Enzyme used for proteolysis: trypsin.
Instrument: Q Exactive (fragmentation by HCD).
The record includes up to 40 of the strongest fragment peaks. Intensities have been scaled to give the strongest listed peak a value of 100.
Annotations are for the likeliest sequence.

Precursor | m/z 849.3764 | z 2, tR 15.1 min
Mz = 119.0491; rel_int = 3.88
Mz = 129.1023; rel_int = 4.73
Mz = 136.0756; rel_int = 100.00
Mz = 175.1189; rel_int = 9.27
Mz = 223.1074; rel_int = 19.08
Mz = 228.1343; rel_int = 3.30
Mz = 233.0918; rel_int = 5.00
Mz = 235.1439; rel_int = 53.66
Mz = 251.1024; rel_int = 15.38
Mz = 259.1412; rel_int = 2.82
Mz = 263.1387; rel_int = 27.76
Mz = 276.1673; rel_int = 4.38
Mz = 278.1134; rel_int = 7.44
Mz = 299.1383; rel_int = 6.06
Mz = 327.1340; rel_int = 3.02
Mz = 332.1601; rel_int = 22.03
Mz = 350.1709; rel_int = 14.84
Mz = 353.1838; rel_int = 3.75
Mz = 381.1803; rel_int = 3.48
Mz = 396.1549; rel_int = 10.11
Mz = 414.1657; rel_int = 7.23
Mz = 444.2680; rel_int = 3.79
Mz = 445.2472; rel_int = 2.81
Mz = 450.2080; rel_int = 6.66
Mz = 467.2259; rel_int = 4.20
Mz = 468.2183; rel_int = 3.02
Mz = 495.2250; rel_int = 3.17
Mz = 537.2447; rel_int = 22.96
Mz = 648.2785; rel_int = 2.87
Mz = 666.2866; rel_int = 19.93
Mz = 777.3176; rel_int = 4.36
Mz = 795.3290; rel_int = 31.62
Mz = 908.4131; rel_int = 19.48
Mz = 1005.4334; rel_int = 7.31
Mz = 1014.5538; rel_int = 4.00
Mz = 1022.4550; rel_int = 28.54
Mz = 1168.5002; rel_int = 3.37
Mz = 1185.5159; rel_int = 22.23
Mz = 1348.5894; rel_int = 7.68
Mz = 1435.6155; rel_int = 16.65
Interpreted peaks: 136.0756 -> Imm-Y | 175.1189 -> y1 | 223.1074 -> internal YS-CO | 228.1343 -> internal NL | 233.0918 -> internal YS-H2O | 235.1439 -> a2 | 251.1024 -> internal YS | 259.1412 -> y2-NH3 | 263.1387 -> b2 | 276.1673 -> y2 | 278.1134 -> internal YN | 299.1383 -> internal YY-CO | 327.1340 -> internal YY | 332.1601 -> b3-H2O | 350.1709 -> b3 | 396.1549 -> internal YSY-H2O | 414.1657 -> internal YSY | 450.2080 -> y3 | 495.2250 -> b4-H2O | 537.2447 -> y4 | 648.2785 -> y5-H2O | 666.2866 -> y5 | 777.3176 -> y6-H2O | 795.3290 -> y6 | 908.4131 -> y7 | 1005.4334 -> y8-NH3 | 1022.4550 -> y8 | 1168.5002 -> y9-NH3 | 1185.5159 -> y9 | 1348.5894 -> y10 | 1435.6155 -> y11
Peptide call: VYSYYNLEESC[+71.0371]TR (probable)
Mods: propionamide on C11 | Chemical formula: C74H108N18O26S | Calculated mass: 1696.7403 Da | Mass error: -1.2 ppm | Matched intensity: 94% | Measured neutral mass: 1696.738 Da | Order not fixed by the main ion series: V1-Y2